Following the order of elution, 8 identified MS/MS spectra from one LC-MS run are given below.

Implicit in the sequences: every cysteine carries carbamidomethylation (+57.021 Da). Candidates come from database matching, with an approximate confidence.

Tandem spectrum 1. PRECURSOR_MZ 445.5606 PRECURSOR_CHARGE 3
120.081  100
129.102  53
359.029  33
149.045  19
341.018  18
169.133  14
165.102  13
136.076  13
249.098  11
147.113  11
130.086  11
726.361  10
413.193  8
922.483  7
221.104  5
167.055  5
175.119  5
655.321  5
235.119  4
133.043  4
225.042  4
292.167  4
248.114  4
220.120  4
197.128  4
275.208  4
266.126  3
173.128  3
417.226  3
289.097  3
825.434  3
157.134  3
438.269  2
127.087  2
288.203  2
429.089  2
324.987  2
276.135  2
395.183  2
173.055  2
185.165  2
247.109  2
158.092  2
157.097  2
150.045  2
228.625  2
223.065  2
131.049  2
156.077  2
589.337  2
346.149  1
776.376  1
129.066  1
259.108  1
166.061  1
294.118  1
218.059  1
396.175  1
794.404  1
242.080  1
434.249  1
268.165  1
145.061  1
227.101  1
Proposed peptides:
1. FQHPVAGCYKK (firm)
Molecular formula: C61H91N17O15S | Calculated mass: 1333.6601 Da | Mass error: -0.1 ppm | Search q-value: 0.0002
Peak identities: 147.113 = y1; 275.208 = y2; 438.269 = y3; 655.321 = y5; 726.361 = y6; 825.434 = y7; 922.483 = y8; 276.135 = b2; 413.193 = b3; 129.102 = y1-H2O; 130.086 = y1-NH3; 259.108 = b2-NH3; 395.183 = b3-H2O; 247.109 = b4-NH3++; 129.066 = int. AG; 169.133 = int. PV-CO; 197.128 = int. PV; 218.059 = int. GC; 235.119 = int. HP; 266.126 = int. QH; 268.165 = int. PVA; 289.097 = int. AGC; 292.167 = int. YK; 120.081 = imm. F; 133.043 = imm. C(cam); 136.076 = imm. Y

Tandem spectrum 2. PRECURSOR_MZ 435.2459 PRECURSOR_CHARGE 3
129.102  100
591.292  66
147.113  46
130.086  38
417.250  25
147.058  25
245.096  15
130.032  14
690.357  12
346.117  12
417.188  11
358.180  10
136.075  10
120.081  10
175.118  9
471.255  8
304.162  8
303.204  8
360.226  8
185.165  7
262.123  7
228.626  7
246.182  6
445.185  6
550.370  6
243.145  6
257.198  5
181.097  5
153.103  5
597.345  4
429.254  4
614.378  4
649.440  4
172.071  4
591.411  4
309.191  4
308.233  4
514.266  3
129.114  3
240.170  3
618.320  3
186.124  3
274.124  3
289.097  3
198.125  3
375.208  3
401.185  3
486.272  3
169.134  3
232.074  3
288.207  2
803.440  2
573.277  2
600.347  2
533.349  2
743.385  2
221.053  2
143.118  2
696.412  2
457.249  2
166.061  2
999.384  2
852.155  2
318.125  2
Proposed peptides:
1. KKPM[+15.9949]LICGGGVK (firm)
Molecular formula: C56H102N16O15S2 | Calculated mass: 1302.7152 Da | Mass error: +0.5 ppm | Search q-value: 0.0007
Peak identities: 147.113 = y1; 246.182 = y2; 303.204 = y3; 360.226 = y4; 417.250 = y5; 690.357 = y7; 803.440 = y8; 257.198 = b2; 129.102 = b2++; 614.378 = b5; 130.086 = y1-NH3; 240.170 = b2-NH3; 550.370 = b5-CH4SO; 597.345 = b5-NH3; 172.071 = int. GGG; 245.096 = int. PM[+15.9949]; 274.124 = int. IC; 358.180 = int. PM[+15.9949]L; 486.272 = int. KPM[+15.9949]L

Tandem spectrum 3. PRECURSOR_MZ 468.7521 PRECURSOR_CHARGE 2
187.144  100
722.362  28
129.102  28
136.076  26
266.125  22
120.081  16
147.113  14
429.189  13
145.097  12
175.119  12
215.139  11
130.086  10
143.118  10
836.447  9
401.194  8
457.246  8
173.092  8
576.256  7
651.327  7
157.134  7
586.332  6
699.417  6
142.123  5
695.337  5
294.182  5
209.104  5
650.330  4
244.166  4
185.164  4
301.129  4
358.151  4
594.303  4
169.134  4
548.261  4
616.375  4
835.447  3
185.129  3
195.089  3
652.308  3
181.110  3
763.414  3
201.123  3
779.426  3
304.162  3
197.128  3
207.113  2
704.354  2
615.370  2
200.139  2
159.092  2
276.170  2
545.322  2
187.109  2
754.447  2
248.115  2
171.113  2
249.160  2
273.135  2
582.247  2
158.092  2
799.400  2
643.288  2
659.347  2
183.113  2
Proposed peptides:
1. TIAGHYFK (firm)
Molecular formula: C45H65N11O11 | Calculated mass: 935.4865 Da | Mass error: +3.4 ppm | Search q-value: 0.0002
Peak identities: 147.113 = y1; 294.182 = y2; 457.246 = y3; 594.303 = y4; 651.327 = y5; 722.362 = y6; 835.447 = y7; 215.139 = b2; 129.102 = y1-H2O; 130.086 = y1-NH3; 276.170 = y2-H2O; 197.128 = b2-H2O; 187.144 = a2; 157.134 = int. IA-CO; 185.129 = int. IA; 195.089 = int. GH; 266.125 = int. AGH; 273.135 = int. HY-CO; 301.129 = int. HY; 358.151 = int. GHY; 429.189 = int. AGHY; 120.081 = imm. F; 136.076 = imm. Y

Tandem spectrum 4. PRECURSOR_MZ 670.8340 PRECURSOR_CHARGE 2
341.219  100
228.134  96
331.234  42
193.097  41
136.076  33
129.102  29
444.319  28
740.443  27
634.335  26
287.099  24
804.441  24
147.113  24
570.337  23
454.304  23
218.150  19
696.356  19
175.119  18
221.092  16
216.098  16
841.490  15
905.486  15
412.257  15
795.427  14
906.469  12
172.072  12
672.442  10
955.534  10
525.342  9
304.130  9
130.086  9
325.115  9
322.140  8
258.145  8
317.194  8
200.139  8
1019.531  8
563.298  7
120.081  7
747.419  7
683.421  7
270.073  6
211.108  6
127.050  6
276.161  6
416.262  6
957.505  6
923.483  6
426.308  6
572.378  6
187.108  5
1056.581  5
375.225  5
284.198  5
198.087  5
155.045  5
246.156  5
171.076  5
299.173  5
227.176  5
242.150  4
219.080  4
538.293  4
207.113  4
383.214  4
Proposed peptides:
1. GYTNTGIAM[+15.9949]VAAR (firm)
Molecular formula: C56H93N17O19S | Calculated mass: 1339.6554 Da | Mass error: -1.5 ppm | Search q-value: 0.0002
Peak identities: 175.119 = y1; 246.156 = y2; 317.194 = y3; 416.262 = y4; 563.298 = y5; 634.335 = y6; 747.419 = y7; 804.441 = y8; 905.486 = y9; 1019.531 = y10; 221.092 = b2; 322.140 = b3; 570.337 = y6-CH4SO; 683.421 = y7-CH4SO; 740.443 = y8-CH4SO; 841.490 = y9-CH4SO; 955.534 = y10-CH4SO; 1056.581 = y11-CH4SO; 304.130 = b3-H2O; 193.097 = a2; 242.150 = int. GIA; 136.076 = imm. Y

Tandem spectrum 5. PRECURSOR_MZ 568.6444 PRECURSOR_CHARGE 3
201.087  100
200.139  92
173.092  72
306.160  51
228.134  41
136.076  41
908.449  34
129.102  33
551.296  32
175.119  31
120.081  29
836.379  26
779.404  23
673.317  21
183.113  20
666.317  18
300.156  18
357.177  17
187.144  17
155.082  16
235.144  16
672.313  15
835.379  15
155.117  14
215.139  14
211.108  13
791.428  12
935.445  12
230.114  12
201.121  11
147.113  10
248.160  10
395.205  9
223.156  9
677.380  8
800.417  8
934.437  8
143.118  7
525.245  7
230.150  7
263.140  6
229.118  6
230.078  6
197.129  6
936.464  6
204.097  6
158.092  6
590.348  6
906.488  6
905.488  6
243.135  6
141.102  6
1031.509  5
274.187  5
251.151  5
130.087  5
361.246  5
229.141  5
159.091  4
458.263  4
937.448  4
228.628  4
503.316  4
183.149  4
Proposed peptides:
1. TKDLIDNINSSAAITK (firm)
Molecular formula: C72H126N20O27 | Calculated mass: 1702.9101 Da | Mass error: +0.7 ppm | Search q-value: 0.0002
Peak identities: 147.113 = y1; 248.160 = y2; 361.246 = y3; 503.316 = y5; 590.348 = y6; 677.380 = y7; 791.428 = y8; 230.150 = b2; 173.092 = b3++; 458.263 = b4; 800.417 = b7; 779.404 = b15++; 129.102 = y1-H2O; 130.087 = y1-NH3

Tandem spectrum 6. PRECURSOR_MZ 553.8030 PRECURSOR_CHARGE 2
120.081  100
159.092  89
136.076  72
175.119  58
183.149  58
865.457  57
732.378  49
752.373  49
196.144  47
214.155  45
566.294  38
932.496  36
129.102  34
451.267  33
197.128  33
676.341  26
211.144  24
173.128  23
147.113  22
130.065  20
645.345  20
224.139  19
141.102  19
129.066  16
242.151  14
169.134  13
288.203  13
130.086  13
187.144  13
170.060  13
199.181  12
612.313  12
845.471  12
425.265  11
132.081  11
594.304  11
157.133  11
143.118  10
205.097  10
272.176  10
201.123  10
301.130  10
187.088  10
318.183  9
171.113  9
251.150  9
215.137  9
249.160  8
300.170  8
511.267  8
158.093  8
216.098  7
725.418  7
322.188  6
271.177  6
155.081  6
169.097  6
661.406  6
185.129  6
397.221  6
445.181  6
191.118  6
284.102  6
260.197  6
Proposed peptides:
1. QILWDYLR (firm)
Molecular formula: C53H79N13O13 | Calculated mass: 1105.5920 Da | Mass error: -0.5 ppm | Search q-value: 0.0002
Peak identities: 175.119 = y1; 288.203 = y2; 451.267 = y3; 566.294 = y4; 752.373 = y5; 865.457 = y6; 242.151 = b2; 932.496 = b7; 158.093 = y1-NH3; 271.177 = y2-NH3; 224.139 = b2-H2O; 214.155 = a2; 136.076 = imm. Y; 159.092 = imm. W

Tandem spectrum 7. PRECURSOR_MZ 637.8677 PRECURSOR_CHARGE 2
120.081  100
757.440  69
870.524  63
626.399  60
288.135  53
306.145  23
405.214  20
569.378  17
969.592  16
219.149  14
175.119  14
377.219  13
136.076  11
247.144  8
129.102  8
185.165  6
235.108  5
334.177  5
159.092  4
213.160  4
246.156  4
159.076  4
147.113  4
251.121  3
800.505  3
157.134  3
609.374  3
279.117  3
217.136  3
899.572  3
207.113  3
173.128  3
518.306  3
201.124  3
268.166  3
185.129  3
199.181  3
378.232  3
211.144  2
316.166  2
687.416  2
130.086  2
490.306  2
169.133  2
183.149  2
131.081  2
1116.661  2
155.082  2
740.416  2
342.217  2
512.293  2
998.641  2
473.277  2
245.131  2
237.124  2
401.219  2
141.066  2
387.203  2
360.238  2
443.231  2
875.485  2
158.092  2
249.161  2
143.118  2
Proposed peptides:
1. ASFVIMGPLLAR (firm)
Molecular formula: C59H99N15O14S | Calculated mass: 1273.7217 Da | Mass error: -0.6 ppm | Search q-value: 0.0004
Peak identities: 175.119 = y1; 246.156 = y2; 569.378 = y5; 626.399 = y6; 757.440 = y7; 870.524 = y8; 969.592 = y9; 1116.661 = y10; 159.076 = b2; 306.145 = b3; 405.214 = b4; 158.092 = y1-NH3; 342.217 = y3-NH3; 609.374 = y6-NH3; 740.416 = y7-NH3; 141.066 = b2-H2O; 288.135 = b3-H2O; 387.203 = b4-H2O; 131.081 = a2; 377.219 = a4; 155.082 = int. GP; 157.134 = int. LA-CO; 183.149 = int. PL-CO; 185.129 = int. LA; 185.165 = int. VI-CO; 207.113 = int. SF-CO; 211.144 = int. PL; 213.160 = int. VI; 217.136 = int. IM-CO; 219.149 = int. FV-CO; 235.108 = int. SF; 245.131 = int. IM; 247.144 = int. FV; 268.166 = int. GPL; 316.166 = int. SFV-H2O; 334.177 = int. SFV; 120.081 = imm. F

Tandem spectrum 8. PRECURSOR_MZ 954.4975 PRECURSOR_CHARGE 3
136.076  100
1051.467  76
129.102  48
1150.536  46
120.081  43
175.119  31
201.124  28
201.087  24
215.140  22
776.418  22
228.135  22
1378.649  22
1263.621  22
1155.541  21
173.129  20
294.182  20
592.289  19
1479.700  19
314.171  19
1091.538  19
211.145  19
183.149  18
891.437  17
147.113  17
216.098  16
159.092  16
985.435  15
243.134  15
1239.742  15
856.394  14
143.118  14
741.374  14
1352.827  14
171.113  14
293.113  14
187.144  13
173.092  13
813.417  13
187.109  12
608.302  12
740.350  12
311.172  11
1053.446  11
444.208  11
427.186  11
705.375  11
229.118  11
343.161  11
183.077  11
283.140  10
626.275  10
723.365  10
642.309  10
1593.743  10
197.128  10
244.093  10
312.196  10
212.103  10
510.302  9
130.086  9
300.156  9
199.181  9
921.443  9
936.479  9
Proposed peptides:
1. EAGVGDIVLLDVTPLTLGIETM[+15.9949]GGVM[+15.9949]TK (good)
Molecular formula: C124H213N29O43S2 | Calculated mass: 2860.4813 Da | Mass error: -3.7 ppm | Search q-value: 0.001
Peak identities: 147.113 = y1; 608.302 = y6; 856.394 = y8; 985.435 = y9; 1155.541 = y11; 201.087 = b2; 642.309 = b7; 741.374 = b8; 129.102 = y1-H2O; 130.086 = y1-NH3; 1091.538 = y11-CH4SO; 183.077 = b2-H2O; 723.365 = b8-H2O; 173.092 = a2

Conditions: Enzyme: trypsin. The peptide ions were fragmented by HCD; the mass spectrometer was Q Exactive HF.